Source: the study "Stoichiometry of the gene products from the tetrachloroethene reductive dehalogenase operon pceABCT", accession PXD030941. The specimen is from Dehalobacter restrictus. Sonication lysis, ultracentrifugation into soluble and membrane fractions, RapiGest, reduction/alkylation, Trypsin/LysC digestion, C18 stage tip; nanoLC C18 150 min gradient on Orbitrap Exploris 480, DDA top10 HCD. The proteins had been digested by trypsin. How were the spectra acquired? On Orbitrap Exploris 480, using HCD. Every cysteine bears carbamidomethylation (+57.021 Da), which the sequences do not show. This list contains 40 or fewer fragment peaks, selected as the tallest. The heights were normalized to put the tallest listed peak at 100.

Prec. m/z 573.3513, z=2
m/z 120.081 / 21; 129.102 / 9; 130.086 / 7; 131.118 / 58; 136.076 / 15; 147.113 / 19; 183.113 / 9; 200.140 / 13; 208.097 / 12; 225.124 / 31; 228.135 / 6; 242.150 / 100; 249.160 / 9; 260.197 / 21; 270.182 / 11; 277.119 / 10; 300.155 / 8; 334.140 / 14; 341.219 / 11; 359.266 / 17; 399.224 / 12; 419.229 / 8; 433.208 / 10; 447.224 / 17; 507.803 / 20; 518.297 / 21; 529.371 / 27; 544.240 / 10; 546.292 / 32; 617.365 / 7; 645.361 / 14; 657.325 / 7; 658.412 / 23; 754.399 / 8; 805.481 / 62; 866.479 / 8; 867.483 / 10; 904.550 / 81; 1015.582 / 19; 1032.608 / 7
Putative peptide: IQVFEGLVIK
How sure: 99%
Modified residues: none | Theoretical neutral mass: 1144.6856 Da | Share of listed intensity explained: 73% | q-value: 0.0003 | From protein: Large ribosomal subunit protein bL19 (rplS, A0A857DIZ9) | Location: 39-48 | Protein's organism: Dehalobacter restrictus
Fragment assignments: 147.11 y1+, 260.20 y2+, 359.27 y3+, 529.37 y5+, 658.41 y6+, 805.48 y7+, 904.55 y8+, 1032.61 y9+, 242.15 b2+, 341.22 b3+, 129.10 y1-H2O+, 130.09 y1-NH3+, 1015.58 y9-NH3+, 507.80 y9-H2O++, 225.12 b2-NH3+, 657.33 b6-NH3+, 200.14 internal QV-CO, 228.14 internal QV, 270.18 internal GLV, 277.12 internal FE, 300.16 internal EGL, 334.14 internal FEG, 399.22 internal EGLV, 433.21 internal VFEG, 447.22 internal FEGL, 120.08 imm(F)